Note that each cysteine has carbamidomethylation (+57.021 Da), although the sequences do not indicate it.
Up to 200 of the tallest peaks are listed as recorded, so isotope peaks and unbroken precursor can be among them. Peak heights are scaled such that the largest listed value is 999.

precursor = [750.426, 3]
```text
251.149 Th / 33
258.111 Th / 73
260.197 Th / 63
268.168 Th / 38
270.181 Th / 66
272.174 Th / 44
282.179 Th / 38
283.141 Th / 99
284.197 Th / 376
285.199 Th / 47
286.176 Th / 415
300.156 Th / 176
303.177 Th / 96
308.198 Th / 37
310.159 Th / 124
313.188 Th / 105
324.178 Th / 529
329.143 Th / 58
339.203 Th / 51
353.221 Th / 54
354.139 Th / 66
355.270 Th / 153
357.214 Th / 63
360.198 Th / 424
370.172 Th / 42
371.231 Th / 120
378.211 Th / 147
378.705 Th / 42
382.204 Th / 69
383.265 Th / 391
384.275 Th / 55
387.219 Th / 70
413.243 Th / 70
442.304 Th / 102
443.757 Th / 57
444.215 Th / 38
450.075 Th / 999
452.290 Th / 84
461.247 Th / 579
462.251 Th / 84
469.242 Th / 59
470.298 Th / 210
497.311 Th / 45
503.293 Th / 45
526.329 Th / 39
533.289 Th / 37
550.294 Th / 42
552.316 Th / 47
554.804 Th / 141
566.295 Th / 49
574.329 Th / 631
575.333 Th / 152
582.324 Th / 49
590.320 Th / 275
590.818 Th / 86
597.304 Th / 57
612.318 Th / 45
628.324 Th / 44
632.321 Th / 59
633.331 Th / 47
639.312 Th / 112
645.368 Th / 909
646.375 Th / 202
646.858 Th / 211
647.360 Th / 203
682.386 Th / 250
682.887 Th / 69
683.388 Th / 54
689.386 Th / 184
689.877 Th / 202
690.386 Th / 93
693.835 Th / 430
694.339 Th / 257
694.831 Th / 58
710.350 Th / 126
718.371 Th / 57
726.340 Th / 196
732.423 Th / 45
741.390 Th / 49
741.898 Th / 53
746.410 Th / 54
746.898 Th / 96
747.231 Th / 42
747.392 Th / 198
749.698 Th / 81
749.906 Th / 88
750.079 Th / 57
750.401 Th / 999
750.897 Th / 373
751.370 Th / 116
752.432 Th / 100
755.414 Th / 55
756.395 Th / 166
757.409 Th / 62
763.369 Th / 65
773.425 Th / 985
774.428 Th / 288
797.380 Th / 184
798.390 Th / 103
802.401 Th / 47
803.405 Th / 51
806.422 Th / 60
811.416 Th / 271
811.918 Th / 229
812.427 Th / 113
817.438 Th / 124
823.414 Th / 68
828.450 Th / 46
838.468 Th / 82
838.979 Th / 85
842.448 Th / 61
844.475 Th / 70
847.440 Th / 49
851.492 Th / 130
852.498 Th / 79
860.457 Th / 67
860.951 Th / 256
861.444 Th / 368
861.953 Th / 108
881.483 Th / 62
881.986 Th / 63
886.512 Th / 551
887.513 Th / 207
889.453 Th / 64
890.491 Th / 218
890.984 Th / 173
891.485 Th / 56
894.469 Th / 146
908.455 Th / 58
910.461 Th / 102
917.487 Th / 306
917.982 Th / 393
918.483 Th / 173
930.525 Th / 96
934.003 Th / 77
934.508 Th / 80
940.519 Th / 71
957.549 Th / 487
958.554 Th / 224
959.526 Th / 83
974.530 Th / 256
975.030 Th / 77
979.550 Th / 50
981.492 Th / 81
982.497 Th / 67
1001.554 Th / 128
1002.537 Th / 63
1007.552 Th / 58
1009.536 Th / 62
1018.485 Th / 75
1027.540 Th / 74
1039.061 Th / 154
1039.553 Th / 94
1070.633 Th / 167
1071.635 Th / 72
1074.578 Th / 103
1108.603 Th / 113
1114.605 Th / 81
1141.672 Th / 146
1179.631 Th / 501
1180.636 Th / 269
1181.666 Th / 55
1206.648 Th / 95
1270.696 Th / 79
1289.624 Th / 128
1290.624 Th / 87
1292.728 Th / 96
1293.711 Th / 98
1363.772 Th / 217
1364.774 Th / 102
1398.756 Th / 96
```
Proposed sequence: LGIVSPGQVQEALALQALTGQR
Conf.: secure, 99%
PTMs: none; Formula: C98H169N29O31; Cleavages seen: 16 of 21; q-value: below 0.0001; Protein: Response regulator/adenylate cyclase (MXAN_7396, Q1CVS0); Protein's organism: Myxococcus xanthus; Precursor neutral mass: 2248.256 Da; Residues the ladder does not order: L1-I3, P6-Q8, Q21-R22
Peaks accounted for:
m/z 258.111: int. QE
m/z 268.168: int. ALT-H2O
m/z 270.181: int. GIV
m/z 283.141: int. PGQ
m/z 284.197: b3+
m/z 285.199: b3+ isotope
m/z 286.176: int. ALT
m/z 303.177: y2+
m/z 313.188: int. ALQ
m/z 329.143: int. QEA
m/z 355.270: a4+
m/z 357.214: int. GIVS
m/z 360.198: y3+
m/z 370.172: int. SPGQ
m/z 378.211: y7-H2O++
m/z 378.705: y7-NH3++
m/z 383.265: b4+
m/z 387.219: y7++
m/z 442.304: a5+
m/z 443.757: y8++
m/z 444.215: y4-NH3+
m/z 452.290: b5-H2O+
m/z 461.247: y4+
m/z 462.251: y4+ isotope
m/z 470.298: b5+
m/z 574.329: y5+
m/z 575.333: y5+ isotope
m/z 639.312: int. PGQVQE
m/z 645.368: y6+
m/z 646.375: y6+ isotope
m/z 752.432: b8+
m/z 755.414: y7-H2O+
m/z 756.395: y7-NH3+
m/z 773.425: y7+
m/z 774.428: y7+ isotope
m/z 851.492: b9+
m/z 852.498: b9+ isotope
m/z 881.483: y17-H2O++
m/z 881.986: y17-H2O++ isotope
m/z 886.512: y8+
m/z 887.513: y8+ isotope
m/z 890.491: y17++
m/z 934.003: y18++
m/z 934.508: y18++ isotope
m/z 940.519: y9-NH3+
m/z 957.549: y9+
m/z 958.554: y9+ isotope
m/z 974.530: y19-H2O++
m/z 975.030: y19-H2O++ isotope
m/z 979.550: b10+
m/z 1070.633: y10+
m/z 1071.635: y10+ isotope
m/z 1108.603: b11+
m/z 1141.672: y11+
m/z 1179.631: b12+
m/z 1180.636: b12+ isotope
m/z 1270.696: y12+
m/z 1292.728: b13+
m/z 1363.772: b14+
m/z 1364.774: b14+ isotope
m/z 1398.756: y13+

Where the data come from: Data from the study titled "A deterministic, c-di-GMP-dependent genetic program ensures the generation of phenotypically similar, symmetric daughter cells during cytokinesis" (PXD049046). Sample organism: Myxococcus xanthus. Digest: trypsin. Precursors were fragmented using HCD; instrument: Orbitrap Exploris 480.